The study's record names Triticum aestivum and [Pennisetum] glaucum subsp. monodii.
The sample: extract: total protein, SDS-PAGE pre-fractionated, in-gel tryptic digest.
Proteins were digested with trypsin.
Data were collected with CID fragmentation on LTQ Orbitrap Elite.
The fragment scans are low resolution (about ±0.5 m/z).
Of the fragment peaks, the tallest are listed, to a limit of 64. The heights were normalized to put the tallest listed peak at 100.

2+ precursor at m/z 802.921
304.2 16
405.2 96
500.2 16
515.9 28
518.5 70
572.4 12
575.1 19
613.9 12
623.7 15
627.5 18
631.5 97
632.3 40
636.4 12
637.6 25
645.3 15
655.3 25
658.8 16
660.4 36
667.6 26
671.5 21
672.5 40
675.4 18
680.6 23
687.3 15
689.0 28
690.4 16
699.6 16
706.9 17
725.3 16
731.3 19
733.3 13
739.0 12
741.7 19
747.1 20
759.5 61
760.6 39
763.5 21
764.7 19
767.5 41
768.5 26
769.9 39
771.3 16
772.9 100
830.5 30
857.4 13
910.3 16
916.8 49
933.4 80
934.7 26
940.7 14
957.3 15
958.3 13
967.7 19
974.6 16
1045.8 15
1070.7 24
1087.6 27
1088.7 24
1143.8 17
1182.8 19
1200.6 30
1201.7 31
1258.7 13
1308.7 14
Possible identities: {"DLTDNLMK[+43.0058]ILTER": "highly likely"}
Elemental formula: C67H117N19O24S
Calculated mass: 1603.8240 Da
Share of listed intensity explained: 33%
Cleavages seen: 6 of 12
Stretches of unproven order: D1-L2, T3-L6, M7-K8, E12-R13
Explained peaks:
304.2	y2
405.2	y3
518.5	y4
631.5	y5
632.3	y5 M+1
655.3	b6-17
672.5	b6
689.0	y11^2+
933.4	y7
974.6	b8
1087.6	b9
1200.6	b10
1258.7	y10-17